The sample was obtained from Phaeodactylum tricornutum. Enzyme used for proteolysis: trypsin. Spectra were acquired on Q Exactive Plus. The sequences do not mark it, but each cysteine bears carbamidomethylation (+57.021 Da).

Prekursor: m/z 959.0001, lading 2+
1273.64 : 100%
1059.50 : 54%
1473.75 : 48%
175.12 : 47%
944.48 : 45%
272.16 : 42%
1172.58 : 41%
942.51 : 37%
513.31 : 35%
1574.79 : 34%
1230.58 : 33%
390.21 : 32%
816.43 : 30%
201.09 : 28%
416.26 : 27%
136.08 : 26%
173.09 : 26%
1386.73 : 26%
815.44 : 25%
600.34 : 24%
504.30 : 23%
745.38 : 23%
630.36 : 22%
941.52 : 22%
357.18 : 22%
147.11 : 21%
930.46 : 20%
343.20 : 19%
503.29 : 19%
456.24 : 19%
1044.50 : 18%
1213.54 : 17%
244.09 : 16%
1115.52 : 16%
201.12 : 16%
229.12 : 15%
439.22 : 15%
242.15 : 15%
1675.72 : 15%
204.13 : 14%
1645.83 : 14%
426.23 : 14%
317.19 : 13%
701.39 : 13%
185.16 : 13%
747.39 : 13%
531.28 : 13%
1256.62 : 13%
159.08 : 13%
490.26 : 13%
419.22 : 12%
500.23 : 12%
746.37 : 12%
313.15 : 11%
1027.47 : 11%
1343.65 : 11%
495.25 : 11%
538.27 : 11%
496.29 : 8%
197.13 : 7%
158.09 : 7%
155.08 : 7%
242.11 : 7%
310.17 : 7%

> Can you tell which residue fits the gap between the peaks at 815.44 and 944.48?
Difference 129.04, in line with glutamate (E) (residue mass 129.04).

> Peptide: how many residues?
Peptide length = 18 residues.

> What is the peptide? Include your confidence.
TGIATSITLDENTSPQIR [99%]

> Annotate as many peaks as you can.
175.12	y1
416.26	y3
513.31	y4
600.34	y5
701.39	y6
815.44	y7
944.48	y8
1059.50	y9
1172.58	y10
1273.64	y11
1386.73	y12
1473.75	y13
1574.79	y14
1645.83	y15
159.08	b2
272.16	b3
343.20	b4
531.28	b6
158.09	y1-17
496.29	y4-17
1256.62	y11-17
426.23	b5-18
155.08	internal AT-18
173.09	internal AT
201.12	internal SI
229.12	internal LD
242.15	internal QI
244.09	internal EN
313.15	internal SPQ